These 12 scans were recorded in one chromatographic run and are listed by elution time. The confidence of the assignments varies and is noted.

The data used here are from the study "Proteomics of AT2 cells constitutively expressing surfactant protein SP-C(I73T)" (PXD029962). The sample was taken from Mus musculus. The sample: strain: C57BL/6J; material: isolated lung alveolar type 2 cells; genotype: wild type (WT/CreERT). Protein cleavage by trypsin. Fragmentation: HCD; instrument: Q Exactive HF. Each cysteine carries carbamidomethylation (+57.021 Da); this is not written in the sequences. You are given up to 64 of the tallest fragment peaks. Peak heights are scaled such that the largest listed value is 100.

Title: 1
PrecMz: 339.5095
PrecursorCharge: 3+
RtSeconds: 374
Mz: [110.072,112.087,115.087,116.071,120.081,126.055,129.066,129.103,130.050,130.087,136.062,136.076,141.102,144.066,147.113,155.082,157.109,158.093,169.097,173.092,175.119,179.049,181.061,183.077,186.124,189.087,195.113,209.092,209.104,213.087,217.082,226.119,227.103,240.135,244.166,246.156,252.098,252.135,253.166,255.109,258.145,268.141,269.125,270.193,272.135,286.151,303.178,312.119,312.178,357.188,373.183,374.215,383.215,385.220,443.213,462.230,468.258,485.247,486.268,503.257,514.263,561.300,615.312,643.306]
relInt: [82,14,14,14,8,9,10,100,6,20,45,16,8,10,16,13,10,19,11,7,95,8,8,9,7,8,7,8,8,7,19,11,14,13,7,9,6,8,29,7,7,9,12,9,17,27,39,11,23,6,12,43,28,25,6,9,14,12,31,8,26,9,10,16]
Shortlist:
1) IRDEEAQR 99%
Modified residues: none
Elemental formula: C40H69N15O16
Precursor mass error: +2.0 ppm
Peak annotations: 175.119: y1, 303.178: y2, 374.215: y3, 503.257: y4, 252.135: y4++, 270.193: b2, 385.220: b3, 514.263: b4, 643.306: b5, 157.109: y1-H2O, 158.093: y1-NH3, 286.151: y2-NH3, 357.188: y3-NH3, 485.247: y4-H2O, 443.213: y7-H2O++, 253.166: b2-NH3, 486.268: a4, 615.312: a5, 112.087: immonium R-NH3

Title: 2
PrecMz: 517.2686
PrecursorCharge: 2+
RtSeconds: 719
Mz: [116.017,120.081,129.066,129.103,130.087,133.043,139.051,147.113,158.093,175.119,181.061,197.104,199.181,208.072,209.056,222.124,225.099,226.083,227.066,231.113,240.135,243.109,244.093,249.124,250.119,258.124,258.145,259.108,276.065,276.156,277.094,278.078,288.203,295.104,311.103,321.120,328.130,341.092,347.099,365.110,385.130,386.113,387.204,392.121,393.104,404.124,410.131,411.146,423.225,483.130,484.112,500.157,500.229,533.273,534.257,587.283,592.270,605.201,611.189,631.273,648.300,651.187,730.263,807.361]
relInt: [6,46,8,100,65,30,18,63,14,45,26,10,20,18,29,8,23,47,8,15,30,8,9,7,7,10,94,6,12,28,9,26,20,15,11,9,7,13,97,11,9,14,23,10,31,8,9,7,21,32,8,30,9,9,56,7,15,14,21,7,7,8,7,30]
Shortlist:
1) LLSQSESNR 70%
Peak annotations: 175.119: y1, 592.270: y5, 807.361: y7, 158.093: y1-NH3, 199.181: a2

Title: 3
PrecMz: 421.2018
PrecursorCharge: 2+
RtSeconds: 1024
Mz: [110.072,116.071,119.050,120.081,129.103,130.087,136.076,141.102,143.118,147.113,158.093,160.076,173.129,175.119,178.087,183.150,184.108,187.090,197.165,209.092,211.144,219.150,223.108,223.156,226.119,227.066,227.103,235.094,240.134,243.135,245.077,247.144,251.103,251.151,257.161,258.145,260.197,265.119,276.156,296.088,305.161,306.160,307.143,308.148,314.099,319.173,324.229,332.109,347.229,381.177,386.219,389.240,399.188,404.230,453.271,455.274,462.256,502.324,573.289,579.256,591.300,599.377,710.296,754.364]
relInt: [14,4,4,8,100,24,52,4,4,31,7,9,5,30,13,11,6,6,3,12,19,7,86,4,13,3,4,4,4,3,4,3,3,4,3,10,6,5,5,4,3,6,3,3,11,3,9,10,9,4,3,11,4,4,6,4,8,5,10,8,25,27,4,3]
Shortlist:
1) SYEDSIK 99%
Modified residues: none
Elemental formula: C36H56N8O15
Precursor mass error: +3.0 ppm
Peak annotations: 147.113: y1, 260.197: y2, 347.229: y3, 462.256: y4, 591.300: y5, 754.364: y6, 251.103: b2, 129.103: y1-H2O, 130.087: y1-NH3, 573.289: y5-H2O, 223.108: a2, 314.099: int. EDS-H2O, 332.109: int. EDS, 136.076: immonium Y

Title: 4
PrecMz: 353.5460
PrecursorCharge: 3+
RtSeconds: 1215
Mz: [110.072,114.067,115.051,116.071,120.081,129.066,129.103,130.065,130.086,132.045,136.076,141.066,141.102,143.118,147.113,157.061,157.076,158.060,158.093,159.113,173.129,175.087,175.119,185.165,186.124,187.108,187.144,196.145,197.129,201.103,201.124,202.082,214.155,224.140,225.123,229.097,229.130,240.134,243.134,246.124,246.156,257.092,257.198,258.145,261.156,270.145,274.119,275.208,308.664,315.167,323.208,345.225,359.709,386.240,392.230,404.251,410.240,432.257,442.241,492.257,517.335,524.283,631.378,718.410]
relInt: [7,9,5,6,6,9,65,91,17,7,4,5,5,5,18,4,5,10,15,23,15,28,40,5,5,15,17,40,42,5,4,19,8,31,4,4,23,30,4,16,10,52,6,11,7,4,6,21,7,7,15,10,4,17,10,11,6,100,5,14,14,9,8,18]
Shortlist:
1) QIVSNLEKK 50%
2) QLVSNLEKK 50%
The I/L forms fit the peaks equally well.
Peak annotations (first sequence): 147.113: y1, 275.208: y2, 404.251: y3, 517.335: y4, 631.378: y5, 718.410: y6, 359.709: y6++, 129.103: y1-H2O, 130.086: y1-NH3, 257.198: y2-H2O, 386.240: y3-H2O, 224.140: b2-H2O, 225.123: b2-NH3, 323.208: b3-H2O, 410.240: b4-H2O, 524.283: b5-H2O, 214.155: a2

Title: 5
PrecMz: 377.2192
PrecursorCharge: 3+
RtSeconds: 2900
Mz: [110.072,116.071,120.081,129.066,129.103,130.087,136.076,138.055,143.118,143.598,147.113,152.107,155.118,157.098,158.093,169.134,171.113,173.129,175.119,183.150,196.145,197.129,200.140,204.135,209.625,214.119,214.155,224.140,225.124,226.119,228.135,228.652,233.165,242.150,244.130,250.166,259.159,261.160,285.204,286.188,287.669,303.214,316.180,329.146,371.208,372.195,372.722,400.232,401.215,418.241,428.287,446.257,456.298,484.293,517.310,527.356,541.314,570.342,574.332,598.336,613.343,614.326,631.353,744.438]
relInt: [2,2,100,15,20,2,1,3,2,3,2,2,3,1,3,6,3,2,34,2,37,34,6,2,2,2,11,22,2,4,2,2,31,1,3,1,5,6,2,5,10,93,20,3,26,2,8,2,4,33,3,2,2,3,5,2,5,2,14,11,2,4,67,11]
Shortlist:
1) FLALEGNPLR 30%
Peak annotations: 175.119: y1, 261.160: b2, 574.332: b5, 631.353: b6, 158.093: y1-NH3, 613.343: b6-H2O, 233.165: a2, 371.208: parent-H2O+++, 120.081: immonium F

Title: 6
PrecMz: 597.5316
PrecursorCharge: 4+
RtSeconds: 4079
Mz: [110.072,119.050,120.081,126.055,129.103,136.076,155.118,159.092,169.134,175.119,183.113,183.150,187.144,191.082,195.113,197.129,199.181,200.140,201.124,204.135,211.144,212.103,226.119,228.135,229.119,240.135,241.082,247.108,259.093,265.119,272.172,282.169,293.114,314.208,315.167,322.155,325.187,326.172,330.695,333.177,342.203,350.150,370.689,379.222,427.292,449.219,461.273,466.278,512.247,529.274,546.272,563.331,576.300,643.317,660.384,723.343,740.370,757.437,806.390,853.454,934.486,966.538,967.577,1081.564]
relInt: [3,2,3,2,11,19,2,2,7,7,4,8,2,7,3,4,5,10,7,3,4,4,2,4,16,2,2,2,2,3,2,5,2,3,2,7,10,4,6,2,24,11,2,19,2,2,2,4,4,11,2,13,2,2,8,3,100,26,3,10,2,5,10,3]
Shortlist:
1) YWVPVEYEEEEKTEDKEGK 90%
Modified residues: none
Elemental formula: C107H155N23O39
Precursor mass error: +5.0 ppm
Peak annotations: 204.135: y2, 333.177: y3, 461.273: y4, 576.300: y5, 806.390: y7, 934.486: y8, 350.150: b2, 449.219: b3, 546.272: b4, 129.103: y1-H2O, 315.167: y3-H2O, 322.155: a2, 136.076: immonium Y, 159.092: immonium W
Probable co-eluting peptide: IDIIPNPQER/2 at m/z 597.83, with 175.119: y1, 229.119: b2, 342.203: b3, 529.274: y4, 643.317: y5, 740.370: y6, 853.454: y7, 966.538: y8, 1081.564: y9

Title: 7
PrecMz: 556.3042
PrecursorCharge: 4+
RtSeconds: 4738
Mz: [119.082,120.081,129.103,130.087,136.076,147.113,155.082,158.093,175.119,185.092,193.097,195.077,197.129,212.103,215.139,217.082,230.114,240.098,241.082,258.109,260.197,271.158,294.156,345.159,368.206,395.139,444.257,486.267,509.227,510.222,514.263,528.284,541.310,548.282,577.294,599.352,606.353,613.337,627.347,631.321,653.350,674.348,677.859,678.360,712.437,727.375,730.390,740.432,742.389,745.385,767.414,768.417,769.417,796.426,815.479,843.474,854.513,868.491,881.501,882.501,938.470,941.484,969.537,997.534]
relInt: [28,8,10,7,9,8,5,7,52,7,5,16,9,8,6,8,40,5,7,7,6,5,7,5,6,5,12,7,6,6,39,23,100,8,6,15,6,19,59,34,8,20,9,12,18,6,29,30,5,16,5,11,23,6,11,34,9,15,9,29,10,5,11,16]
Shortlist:
1) VREELIQELGPGRAPSLSDR 99%
Modified residues: none
Elemental formula: C94H160N30O32
Precursor mass error: +2.8 ppm
Peak annotations: 175.119: y1, 577.294: y5, 674.348: y6, 745.385: y7, 528.284: y10++, 613.337: y12++, 677.859: y13++, 514.263: b4, 627.347: b5, 740.432: b6, 868.491: b7, 997.534: b8, 158.093: y1-NH3, 727.375: y7-H2O, 941.484: y9-NH3, 548.282: y11-NH3++, 120.081: b2-NH3++, 486.267: a4, 599.352: a5, 712.437: a6, 969.537: a8, 212.103: int. GPG, 368.206: int. GPGR, 678.360: y13++ 13C

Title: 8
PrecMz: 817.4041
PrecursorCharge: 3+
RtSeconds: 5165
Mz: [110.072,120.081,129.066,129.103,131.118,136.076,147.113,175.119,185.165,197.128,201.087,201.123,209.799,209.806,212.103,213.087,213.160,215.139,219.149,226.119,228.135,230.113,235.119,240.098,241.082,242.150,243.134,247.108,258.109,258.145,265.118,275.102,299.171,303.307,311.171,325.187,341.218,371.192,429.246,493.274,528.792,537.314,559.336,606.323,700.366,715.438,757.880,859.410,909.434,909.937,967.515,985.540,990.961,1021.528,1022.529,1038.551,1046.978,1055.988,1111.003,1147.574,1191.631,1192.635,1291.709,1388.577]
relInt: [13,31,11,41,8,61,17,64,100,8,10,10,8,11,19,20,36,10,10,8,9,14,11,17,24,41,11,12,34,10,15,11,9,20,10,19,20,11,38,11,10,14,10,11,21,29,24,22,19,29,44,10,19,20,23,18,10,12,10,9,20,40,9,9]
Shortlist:
1) VLQEYTSDDMNVAPGDRVWVR 90%
Modified residues: none
Elemental formula: C106H164N30O35S
Precursor mass error: +8.5 ppm
Peak annotations: 175.119: y1, 559.336: y4, 715.438: y5, 700.366: y12++, 757.880: y13++, 909.434: y16++, 990.961: y17++, 213.160: b2, 341.218: b3, 967.515: y8-NH3, 1038.551: y9-NH3, 1046.978: y18-NH3++, 1111.003: y19-NH3++, 185.165: a2, 226.119: int. APG, 325.187: int. VAPG, 371.192: int. LQE, 136.076: immonium Y, 909.937: y16++ 13C
Probable co-eluting peptide: GALTVGITNTVGSSISR/2 at m/z 816.95, with 129.066: b2, 242.150: b3, 606.323: y6, 1021.528: y10, 1191.631: y12

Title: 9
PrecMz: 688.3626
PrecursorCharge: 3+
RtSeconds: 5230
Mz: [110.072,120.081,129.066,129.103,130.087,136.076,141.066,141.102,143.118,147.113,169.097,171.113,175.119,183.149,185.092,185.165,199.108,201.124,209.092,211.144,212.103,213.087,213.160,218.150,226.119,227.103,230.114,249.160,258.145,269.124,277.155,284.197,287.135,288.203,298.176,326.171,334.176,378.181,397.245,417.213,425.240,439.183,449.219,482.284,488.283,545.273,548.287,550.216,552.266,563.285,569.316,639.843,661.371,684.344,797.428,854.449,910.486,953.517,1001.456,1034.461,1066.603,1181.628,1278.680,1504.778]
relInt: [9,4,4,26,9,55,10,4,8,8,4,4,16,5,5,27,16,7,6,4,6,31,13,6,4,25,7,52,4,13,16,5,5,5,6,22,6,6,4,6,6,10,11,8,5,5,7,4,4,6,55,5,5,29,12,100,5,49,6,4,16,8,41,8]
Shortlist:
1) VIAAATQCALSTSQLVACAK 90%
Modified residues: only the fixed ones
Elemental formula: C86H151N25O29S2
Precursor mass error: +5.3 ppm
Peak annotations: 147.113: y1, 218.150: y2, 378.181: y3, 449.219: y4, 548.287: y5, 661.371: y6, 213.160: b2, 284.197: b3, 129.103: y1-H2O, 130.087: y1-NH3, 201.124: y2-NH3, 185.165: a2

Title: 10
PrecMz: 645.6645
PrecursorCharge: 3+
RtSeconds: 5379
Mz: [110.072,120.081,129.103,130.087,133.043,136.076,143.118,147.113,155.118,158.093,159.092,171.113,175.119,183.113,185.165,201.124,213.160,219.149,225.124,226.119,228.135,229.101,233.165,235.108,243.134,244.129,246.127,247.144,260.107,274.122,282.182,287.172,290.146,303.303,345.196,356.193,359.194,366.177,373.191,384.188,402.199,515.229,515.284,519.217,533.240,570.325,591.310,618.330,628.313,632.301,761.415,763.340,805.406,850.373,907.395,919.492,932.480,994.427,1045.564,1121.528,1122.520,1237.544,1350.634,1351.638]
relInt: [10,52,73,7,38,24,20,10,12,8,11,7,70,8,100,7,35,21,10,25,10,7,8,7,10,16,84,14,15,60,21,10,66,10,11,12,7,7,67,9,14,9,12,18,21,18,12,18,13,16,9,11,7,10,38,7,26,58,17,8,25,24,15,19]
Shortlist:
1) IVCLVLDKSGSMLNDDR 99%
Modified residues: only the fixed ones
Elemental formula: C80H139N23O28S2
Precursor mass error: +6.0 ppm
Peak annotations: 175.119: y1, 290.146: y2, 519.217: y4, 632.301: y5, 763.340: y6, 850.373: y7, 907.395: y8, 994.427: y9, 1122.520: y10, 1237.544: y11, 1350.634: y12, 213.160: b2, 373.191: b3, 158.093: y1-NH3, 185.165: a2, 345.196: a3, 228.135: int. LN, 244.129: int. DK, 246.127: int. CL-CO, 260.107: int. VC, 274.122: int. CL, 133.043: immonium C(cam), 1351.638: y12 13C

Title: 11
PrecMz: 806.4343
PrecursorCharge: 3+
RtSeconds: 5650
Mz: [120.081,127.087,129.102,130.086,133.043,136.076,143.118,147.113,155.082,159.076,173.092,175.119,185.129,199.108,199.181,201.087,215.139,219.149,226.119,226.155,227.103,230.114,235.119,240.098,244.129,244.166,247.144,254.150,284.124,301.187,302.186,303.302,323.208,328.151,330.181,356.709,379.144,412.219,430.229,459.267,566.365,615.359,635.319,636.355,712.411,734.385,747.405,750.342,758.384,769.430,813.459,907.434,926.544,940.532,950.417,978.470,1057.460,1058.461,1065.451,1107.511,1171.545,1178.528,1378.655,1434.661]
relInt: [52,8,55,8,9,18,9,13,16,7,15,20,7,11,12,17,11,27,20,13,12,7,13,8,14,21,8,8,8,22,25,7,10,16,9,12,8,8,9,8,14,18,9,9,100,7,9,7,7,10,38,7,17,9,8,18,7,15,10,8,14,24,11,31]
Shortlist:
1) AETQSQPHVLSAELLTPGVQGVR 90%
Modified residues: none
Elemental formula: C104H173N31O35
Precursor mass error: +4.1 ppm
Peak annotations: 175.119: y1, 459.267: y4, 615.359: y6, 712.411: y7, 356.709: y7++, 813.459: y8, 926.544: y9, 201.087: b2, 978.470: b9, 1378.655: b13, 284.124: b3-H2O, 173.092: a2, 254.150: int. PGV

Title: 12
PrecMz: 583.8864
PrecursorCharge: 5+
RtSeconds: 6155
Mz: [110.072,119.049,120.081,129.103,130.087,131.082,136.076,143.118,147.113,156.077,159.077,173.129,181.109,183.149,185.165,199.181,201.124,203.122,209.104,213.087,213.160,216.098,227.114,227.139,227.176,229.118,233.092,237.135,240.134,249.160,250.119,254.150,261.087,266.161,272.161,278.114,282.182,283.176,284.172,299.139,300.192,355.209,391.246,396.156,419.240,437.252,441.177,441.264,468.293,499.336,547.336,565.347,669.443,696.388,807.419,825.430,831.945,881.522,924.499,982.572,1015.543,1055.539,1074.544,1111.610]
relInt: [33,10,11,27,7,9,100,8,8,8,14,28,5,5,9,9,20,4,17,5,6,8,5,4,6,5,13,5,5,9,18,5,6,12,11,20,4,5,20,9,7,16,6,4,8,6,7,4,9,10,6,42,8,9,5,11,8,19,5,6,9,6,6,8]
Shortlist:
1) TGLYNYYDDEKEKLQMVEMPLAHK 90%
Modified residues: none
Elemental formula: C130H199N31O41S2
Precursor mass error: +2.6 ppm
Peak annotations: 147.113: y1, 284.172: y2, 355.209: y3, 468.293: y4, 565.347: y5, 283.176: y5++, 696.388: y6, 825.430: y7, 924.499: y8, 1055.539: y9, 159.077: b2, 272.161: b3, 129.103: y1-H2O, 130.087: y1-NH3, 266.161: y2-H2O, 807.419: y7-H2O, 254.150: b3-H2O, 131.082: a2, 181.109: int. AH-CO, 209.104: int. AH, 229.118: int. VE, 250.119: int. YN-CO, 278.114: int. YN, 282.182: int. PLA, 419.240: int. PLAH, 441.177: int. YNY, 110.072: immonium H, 136.076: immonium Y
Probable co-eluting peptide: TVVILIETPDGIPVKR/3 at m/z 584.02, with 201.124: b2, 300.192: b3, 499.336: y4, 669.443: y6, 881.522: y8, 982.572: y9, 1111.610: y10